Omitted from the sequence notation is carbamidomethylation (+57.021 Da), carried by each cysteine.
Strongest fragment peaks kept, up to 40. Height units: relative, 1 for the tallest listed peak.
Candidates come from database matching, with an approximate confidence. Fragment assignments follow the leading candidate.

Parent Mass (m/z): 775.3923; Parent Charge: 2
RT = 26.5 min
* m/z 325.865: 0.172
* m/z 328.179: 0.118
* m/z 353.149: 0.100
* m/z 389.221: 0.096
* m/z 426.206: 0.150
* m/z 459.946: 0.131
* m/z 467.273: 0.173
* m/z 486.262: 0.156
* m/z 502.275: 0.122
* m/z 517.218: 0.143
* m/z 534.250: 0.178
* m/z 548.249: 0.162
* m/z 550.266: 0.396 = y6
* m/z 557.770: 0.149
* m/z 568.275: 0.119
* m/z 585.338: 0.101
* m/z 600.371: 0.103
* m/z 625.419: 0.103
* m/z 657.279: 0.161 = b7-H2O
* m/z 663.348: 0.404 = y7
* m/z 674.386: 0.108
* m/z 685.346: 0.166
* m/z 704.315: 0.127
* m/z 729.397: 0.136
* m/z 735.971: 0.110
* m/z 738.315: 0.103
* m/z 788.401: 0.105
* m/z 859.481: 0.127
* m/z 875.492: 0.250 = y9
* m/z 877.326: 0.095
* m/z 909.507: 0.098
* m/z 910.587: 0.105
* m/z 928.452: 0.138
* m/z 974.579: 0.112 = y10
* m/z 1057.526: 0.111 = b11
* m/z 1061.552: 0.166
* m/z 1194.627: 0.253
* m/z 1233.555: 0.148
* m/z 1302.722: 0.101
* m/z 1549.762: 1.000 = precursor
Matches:
#1 ASAEGCVVLLGAAM(+15.99)GK [90%]
Modifications: oxidation on M14
Chemical formula: C64H112N18O22S2
Mass error: +3.9 ppm
Intensity explained: 36%
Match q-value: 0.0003
Residues whose order the peaks leave open: A1-C6, V8-L9, A12-K16

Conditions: The sample is from Phytophthora nicotianae. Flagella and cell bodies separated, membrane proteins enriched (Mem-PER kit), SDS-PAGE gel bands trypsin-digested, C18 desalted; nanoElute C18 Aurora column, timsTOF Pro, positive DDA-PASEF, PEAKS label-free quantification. Sample conditions: material: zoospore flagella membrane fraction; time: zoospore stage; medium: V8 liquid medium, then 2% water agar for 7 days, zoospores released in water; extract: membrane-enriched (Mem-PER), SDS-PAGE gel band in-gel tryptic digest. The proteins underwent trypsin digestion. MS instrument: timsTOF Pro.